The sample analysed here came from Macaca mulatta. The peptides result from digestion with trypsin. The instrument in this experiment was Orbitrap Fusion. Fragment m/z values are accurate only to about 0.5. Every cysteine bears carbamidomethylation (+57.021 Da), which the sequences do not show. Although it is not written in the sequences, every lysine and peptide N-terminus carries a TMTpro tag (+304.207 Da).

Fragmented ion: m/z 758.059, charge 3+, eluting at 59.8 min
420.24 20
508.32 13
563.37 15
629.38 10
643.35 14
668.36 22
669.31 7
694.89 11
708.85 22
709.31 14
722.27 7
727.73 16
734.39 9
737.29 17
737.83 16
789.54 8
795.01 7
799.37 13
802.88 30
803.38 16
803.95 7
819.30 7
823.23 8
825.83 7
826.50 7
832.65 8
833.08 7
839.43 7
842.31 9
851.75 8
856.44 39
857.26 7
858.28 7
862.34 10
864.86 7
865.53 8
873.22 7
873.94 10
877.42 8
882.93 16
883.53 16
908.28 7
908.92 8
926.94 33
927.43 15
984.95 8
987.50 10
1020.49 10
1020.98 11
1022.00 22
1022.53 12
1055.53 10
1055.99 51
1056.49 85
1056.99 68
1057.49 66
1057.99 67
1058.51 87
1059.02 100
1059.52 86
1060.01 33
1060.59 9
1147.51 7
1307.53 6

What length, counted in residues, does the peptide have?
11 residues long.

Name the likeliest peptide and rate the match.
DLKCCMGMCGK (prob. 99%)

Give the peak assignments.
- 856.44: y5
- 926.94: y10 2+
- 802.88: b8 2+
- 708.85: b6 2+
- 668.36: y3
- 420.24: b1
- 737.29: b7 2+
- 882.93: b9 2+
- 563.37: b4 2+
- 643.35: b5 2+
- 508.32: y2
- 799.37: y4
- 987.50: y6
- 873.94: b9-H2O 2+
- 857.26: y5 13C
- 839.43: y5-NH3
- 669.31: y3 13C
- 1147.51: y7
- 1307.53: y8

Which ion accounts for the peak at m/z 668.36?
What appears at m/z 668.36 is y3, namely the last 3 residues (CGK), charge 1+.

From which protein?
WAP four-disulfide core domain protein 5 (SLPI, A0A5F7ZQ54), residues 114 to 124; number of other genes with the same peptide: 1.

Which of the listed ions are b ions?
b1, b4, b5, b6, b7, b8 and b9.